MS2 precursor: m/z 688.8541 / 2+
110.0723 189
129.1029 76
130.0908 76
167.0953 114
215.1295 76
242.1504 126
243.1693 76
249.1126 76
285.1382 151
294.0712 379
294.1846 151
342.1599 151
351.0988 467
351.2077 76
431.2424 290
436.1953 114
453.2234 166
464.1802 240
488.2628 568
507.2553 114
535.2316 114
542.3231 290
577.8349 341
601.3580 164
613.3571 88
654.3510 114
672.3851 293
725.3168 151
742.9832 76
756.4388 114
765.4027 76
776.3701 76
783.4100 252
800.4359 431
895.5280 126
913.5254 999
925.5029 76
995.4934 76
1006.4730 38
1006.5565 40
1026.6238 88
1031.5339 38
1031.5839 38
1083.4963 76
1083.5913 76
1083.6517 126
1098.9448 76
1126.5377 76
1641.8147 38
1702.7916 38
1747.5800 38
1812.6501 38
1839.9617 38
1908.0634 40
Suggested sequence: C[Trioxidation]AAGIIQAIGHFK [90%]
Molecular formula: C60H97N17O18S; Calculated monoisotopic mass: 1375.6918 Da; Explained intensity: 68%; Neutral mass: 1375.694 Da; Order taken from the database: F12-K13
Marked peaks:
110.0723	immonium H
129.1029	y1-H2O
242.1504	internal-IQ
285.1382	internal-HF
294.0712	b3
294.1846	y2
342.1599	internal-GHF
351.0988	b4
431.2424	y3
464.1802	b5
488.2628	y4
542.3231	y10++
577.8349	y11++
613.3571	y12++
672.3851	y6
776.3701	b8
783.4100	y7-NH3
800.4359	y7
913.5254	y8
1026.6238	y9
1083.6517	y10

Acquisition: The digest was prepared with trypsin. Tandem mass spectra were obtained on TripleTOF 5600.